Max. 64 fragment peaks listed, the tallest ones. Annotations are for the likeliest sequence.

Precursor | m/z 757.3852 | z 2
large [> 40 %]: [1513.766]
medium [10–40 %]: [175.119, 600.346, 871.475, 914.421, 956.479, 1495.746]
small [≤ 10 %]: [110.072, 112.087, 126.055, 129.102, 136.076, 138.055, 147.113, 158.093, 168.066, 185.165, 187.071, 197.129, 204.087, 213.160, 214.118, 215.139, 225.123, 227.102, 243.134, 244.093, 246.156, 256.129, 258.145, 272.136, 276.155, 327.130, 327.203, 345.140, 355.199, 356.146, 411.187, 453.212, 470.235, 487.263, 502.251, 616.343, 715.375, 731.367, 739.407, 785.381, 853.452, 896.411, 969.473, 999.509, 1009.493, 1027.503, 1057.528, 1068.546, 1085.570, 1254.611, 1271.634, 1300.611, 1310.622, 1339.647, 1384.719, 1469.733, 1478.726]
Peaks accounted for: 175.119 is y1 +R, 487.263 is y4 +PTN, 600.346 is y5 +I, 715.375 is y6 +D, 871.475 is y7 +R, 1085.570 is y9 +VD, 1271.634 is y11 +GE, 1384.719 is y12 +L, 243.134 is b2 +EL, 914.421 is b8, 1027.503 is b9 +I, 1339.647 is b12 +PTN, 158.093 is y1-NH3, 272.136 is y2-NH3, 470.235 is y4-NH3, 969.473 is y8-NH3, 1068.546 is y9-NH3, 1254.611 is y11-NH3, 225.123 is b2-H2O, 411.187 is b4-H2O, 896.411 is b8-H2O, 1009.493 is b9-H2O, 215.139 is a2, 999.509 is a9, 1513.766 is precursor, 112.087 is imm(R-NH3)
Peptide call: ELGEVDRDIPTNR [99%]
Molecular formula: C62H104N20O24
Error: +1.7 ppm
Backbone bonds with an ion: 8 of 12

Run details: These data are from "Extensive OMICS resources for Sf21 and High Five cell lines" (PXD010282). Species in the dataset: Spodoptera frugiperda and Trichoplusia ni. Sample conditions: strain: Sf21; material: cells; extract: tryptic peptides, high pH reversed-phase prefractionated; method: MaxQuant Andromeda peak list, HCD FTMS. Protease: trypsin. Fragments with a clear isotope pattern were recalculated as singly charged ions.